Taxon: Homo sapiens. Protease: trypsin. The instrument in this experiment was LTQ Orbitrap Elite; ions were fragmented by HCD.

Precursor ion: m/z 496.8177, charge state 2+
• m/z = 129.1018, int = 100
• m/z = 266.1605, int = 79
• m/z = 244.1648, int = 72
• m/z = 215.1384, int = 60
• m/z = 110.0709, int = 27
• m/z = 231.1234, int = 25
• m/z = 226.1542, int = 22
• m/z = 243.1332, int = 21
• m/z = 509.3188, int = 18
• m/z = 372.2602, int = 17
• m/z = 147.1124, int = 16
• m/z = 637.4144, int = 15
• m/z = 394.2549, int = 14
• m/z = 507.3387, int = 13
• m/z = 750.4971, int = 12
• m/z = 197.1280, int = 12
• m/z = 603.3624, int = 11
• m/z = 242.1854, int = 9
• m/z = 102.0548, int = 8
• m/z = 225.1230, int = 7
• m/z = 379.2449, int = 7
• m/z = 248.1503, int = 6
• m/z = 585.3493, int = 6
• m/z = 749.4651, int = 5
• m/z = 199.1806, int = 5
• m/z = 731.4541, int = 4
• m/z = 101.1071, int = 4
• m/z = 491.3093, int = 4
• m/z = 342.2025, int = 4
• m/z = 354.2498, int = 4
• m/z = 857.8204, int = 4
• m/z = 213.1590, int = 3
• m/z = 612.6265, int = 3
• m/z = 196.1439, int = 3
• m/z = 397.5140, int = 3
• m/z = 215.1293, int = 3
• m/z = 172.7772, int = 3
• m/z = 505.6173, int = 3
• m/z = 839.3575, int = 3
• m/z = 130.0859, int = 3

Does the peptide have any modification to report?
The answer is no.

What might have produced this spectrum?
ELLKHKPK [99%]

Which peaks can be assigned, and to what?
147.1124: y(1)+ | 244.1648: y(2)+ | 372.2602: y(3)+ | 509.3188: y(4)+ | 637.4144: y(5)+ | 750.4971: y(6)+ | 243.1332: b(2)+ | 749.4651: b(6)+ | 129.1018: y(1)-H2O+ | 130.0859: y(1)-NH3+ | 226.1542: y(2)-H2O+ | 354.2498: y(3)-H2O+ | 491.3093: y(4)-H2O+ | 225.1230: b(2)-H2O+ | 603.3624: b(5)-H2O+ | 731.4541: b(6)-H2O+ | 102.0548: a(1)+ | 215.1384: a(2)+ | 242.1854: internal LK | 266.1605: internal KH | 379.2449: internal LKH | 394.2549: internal KHK | 507.3387: internal LKHK | 101.1071: imm. K | 110.0709: imm. H

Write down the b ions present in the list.
b2 and b6.

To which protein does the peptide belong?
Albumin (ALB, P02769, Bos taurus), residues 554 to 561.

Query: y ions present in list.
y1, y2, y3, y4, y5 and y6.